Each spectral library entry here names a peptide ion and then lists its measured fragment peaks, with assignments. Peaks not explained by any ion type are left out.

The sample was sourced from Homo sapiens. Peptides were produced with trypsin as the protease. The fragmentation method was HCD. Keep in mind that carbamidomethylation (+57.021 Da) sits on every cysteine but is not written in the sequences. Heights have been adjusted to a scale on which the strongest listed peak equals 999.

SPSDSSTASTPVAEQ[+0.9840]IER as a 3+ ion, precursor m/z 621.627
157.10 93 a2
169.13 387 int. PV-CO
173.09 34 int. TA
175.12 180 y1
185.09 94 b2
197.13 177 int. PV
201.09 49 int. AE
203.07 28 int. SD
268.17 53 int. PVA
282.11 32 int. PSD-H2O
287.14 26 y2-NH3
300.12 76 int. PSD
304.16 60 y2
330.13 39 int. AEQ[+0.9840]
369.14 51 b4-H2O
387.15 99 b4
417.25 146 y3
456.17 39 b5-H2O
471.75 163 y8++
474.19 54 b5
526.26 24 int. PVAEQ[+0.9840]
528.28 48 y4-H2O
543.21 38 b6-H2O
546.29 242 y4
644.25 90 b7-H2O
657.32 46 y5-H2O
662.26 49 b7
675.33 270 y5
715.29 65 b8-H2O
733.30 52 b8
746.37 999 y6
802.33 63 b9-H2O
845.44 256 y7
903.37 36 b10-H2O
942.49 417 y8
Match probability: 0.98

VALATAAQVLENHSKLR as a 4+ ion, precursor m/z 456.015
110.07 131 imm(H)
143.12 409 a2
145.10 106 int. AT-CO
157.13 343 int. AL-CO
171.11 363 b2
173.09 171 int. AT
175.12 443 y1
185.13 263 int. AL
185.17 264 int. VL-CO
200.10 258 int. AQ
213.16 116 int. VL
215.14 135 int. LE-CO
226.12 239 int. ATA-H2O
243.13 143 int. LE
244.13 98 int. ATA
284.20 101 b3
288.20 234 y2
320.70 159 y5++
369.21 284 y6-NH3++
377.72 365 y6++
416.30 241 y3
433.24 292 y7-H2O++
438.27 331 b5-H2O
442.24 245 y7++
489.78 131 y8-H2O++
490.27 297 y8-NH3++
498.78 999 y8++
503.33 904 y4
509.31 498 b6-H2O
527.32 302 b6
539.81 154 y9-NH3++
548.32 616 y9++
580.35 129 b7-H2O
603.34 156 y10-H2O++
603.84 518 y10-NH3++
640.39 459 y5
647.87 223 y11++
683.39 136 y12++
733.91 135 y13++
737.41 139 y6-NH3
754.43 601 y6
769.43 112 y14++
866.45 155 y7-NH3
883.48 512 y7
996.56 421 y8
1095.63 132 y9
Match probability: 0.99

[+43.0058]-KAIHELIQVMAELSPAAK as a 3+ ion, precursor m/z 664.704
101.07 475 imm(Q)
104.05 296 imm(M)
129.10 634 y1-H2O
201.12 163 y2-NH3
218.15 226 y2
226.12 153 b2-NH3
247.14 235 b4++
368.21 190 b6++
386.24 910 y4
424.75 171 b7++
473.27 607 y5
488.78 702 b8++
586.36 490 y6
715.40 320 y7
735.40 591 b6
786.44 999 y8
848.49 674 b7
917.47 803 y9
976.55 563 b8
Match probability: 0.99

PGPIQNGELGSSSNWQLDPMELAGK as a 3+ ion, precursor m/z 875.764
129.10 165 y1-H2O
147.11 56 y1
155.08 33 b2
159.09 414 imm(W)
204.13 420 y2
275.17 323 y3
315.15 171 int. WQ
337.22 177 a4
358.14 194 int. PME
365.22 293 b4
388.26 306 y4
429.19 51 int. NWQ
471.23 88 int. PMEL
493.28 181 b5
517.30 58 y5
542.27 43 int. NWQL
745.40 999 y7
776.36 80 b8-NH3
793.39 426 b8
860.42 930 y8
963.49 152 b10
973.51 779 y9
1083.55 93 y10-H2O
1084.53 228 y10-NH3
1101.56 209 y10
1287.65 87 y11
Match probability: 0.99